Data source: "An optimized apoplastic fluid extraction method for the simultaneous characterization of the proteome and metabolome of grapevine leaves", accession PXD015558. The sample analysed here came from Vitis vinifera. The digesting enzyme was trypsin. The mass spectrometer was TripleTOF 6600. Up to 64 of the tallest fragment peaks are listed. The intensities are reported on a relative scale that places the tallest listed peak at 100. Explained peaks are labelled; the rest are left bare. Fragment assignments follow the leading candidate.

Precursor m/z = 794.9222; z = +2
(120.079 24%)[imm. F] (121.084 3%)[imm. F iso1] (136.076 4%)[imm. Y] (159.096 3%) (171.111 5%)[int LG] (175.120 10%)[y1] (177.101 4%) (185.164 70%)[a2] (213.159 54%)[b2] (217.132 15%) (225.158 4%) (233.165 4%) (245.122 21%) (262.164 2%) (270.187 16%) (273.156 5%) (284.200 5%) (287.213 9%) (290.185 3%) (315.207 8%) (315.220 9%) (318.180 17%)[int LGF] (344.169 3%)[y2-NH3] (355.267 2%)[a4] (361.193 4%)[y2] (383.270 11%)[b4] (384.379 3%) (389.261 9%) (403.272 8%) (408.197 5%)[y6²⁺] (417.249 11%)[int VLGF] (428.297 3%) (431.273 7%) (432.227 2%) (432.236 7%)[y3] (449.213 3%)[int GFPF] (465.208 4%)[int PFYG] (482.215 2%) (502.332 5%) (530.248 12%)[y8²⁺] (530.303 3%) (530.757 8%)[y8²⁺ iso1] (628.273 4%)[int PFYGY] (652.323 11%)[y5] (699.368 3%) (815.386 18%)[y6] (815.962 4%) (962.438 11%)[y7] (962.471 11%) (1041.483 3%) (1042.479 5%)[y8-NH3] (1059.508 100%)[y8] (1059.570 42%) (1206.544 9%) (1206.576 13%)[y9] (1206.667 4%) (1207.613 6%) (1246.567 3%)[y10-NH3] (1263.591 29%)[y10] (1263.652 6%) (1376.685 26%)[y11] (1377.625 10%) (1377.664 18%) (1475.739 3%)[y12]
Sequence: IVLGFPFYGYAWR (0.95); alternatively LVLGFPFYGYAWR (0.05)
Leucine and isoleucine cannot be told apart here.
PTMs: none; Molecular formula: C82H109N17O16; Precursor mass error: +3.8 ppm; Explained intensity: 64%; Bond coverage: 11 of 12; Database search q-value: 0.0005; Order taken from the database: G9-Y10